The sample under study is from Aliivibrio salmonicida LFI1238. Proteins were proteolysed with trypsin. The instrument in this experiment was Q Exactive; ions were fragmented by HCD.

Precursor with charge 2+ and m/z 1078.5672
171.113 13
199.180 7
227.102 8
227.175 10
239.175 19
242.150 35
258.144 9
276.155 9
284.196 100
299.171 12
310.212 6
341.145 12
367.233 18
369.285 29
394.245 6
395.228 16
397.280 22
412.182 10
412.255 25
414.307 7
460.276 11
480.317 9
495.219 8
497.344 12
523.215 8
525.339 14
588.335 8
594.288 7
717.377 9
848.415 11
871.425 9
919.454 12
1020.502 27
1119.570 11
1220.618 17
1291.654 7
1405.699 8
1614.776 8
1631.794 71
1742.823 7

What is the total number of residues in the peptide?
Length: 20 residues.

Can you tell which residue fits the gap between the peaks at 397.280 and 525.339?
The spacing of 128.059 matches glutamine (Q), whose residue mass is 128.059.

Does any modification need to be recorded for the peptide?
Negative.

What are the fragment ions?
171.113  b2
199.180  internal LL-28
227.102  internal PE
227.175  internal LL
242.150  internal LQ
258.144  y2-18
276.155  y2
284.196  b3
341.145  internal PEN
369.285  a4
397.280  b4
412.182  internal PENA
412.255  internal GLLQ
460.276  y4
497.344  a5
525.339  b5
588.335  y5
717.377  y6
848.415  y7
871.425  y16-18^2
919.454  y8
1020.502  y9
1119.570  y10
1220.618  y11
1291.654  y12
1405.699  y13
1614.776  y15-17
1631.794  y15
1742.823  y16-17

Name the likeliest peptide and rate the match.
LGLLQPENATVTAMEQAIEK
Match confidence: almost certain